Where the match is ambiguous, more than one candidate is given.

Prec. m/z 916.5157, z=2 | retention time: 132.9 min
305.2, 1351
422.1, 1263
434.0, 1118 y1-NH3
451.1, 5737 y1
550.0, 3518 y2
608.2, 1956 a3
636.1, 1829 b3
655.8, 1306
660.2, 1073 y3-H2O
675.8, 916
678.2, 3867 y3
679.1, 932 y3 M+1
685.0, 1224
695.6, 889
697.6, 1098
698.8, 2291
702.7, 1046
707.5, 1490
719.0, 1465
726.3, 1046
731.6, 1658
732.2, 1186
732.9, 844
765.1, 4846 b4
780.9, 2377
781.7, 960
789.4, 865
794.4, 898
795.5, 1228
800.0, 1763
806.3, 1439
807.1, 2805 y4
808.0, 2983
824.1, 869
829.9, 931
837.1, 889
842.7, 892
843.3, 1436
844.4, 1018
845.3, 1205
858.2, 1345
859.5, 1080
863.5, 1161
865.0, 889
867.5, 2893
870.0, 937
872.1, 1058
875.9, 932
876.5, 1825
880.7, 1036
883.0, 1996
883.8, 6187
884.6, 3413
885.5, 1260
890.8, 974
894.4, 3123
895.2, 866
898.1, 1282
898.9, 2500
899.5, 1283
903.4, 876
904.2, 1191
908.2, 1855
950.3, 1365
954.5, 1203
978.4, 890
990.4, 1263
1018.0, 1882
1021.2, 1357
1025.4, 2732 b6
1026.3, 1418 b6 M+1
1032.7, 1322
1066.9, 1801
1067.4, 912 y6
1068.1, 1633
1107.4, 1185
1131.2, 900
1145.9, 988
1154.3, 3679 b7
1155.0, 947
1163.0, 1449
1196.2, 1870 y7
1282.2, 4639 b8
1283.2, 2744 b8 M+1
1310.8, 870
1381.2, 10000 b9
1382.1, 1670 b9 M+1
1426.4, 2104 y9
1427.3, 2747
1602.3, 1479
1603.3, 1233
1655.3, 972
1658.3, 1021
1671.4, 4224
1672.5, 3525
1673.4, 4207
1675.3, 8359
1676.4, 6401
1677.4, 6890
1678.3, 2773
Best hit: [TMTpro]-TTEEFLEQVK[TMTpro]
Reliability: confident
Not ruled out: none
Modified residues: a TMTpro tag on the N-terminus and a TMTpro tag on K10; Monoisotopic mass: 1831.0224 Da; Share of listed intensity explained: 30%; Backbone bonds with an ion: 7 of 9; Precursor neutral mass: 1831.017 Da

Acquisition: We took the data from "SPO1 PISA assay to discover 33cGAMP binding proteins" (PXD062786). The sample material stems from Bacillus phage SPO1. Experimental condition: material: phage-infected cell lysate; extract: soluble protein after heat treatment (PISA); multiplexed conditions: buffer control, 3′3′-cGAMP 200 µM, 3′3′-cGG 200 µM; heat gradient 48–58 °C. Proteolysis was carried out with trypsin. Acquisition: CID on Orbitrap Eclipse. MS2 resolution: low (0.5 m/z tolerance).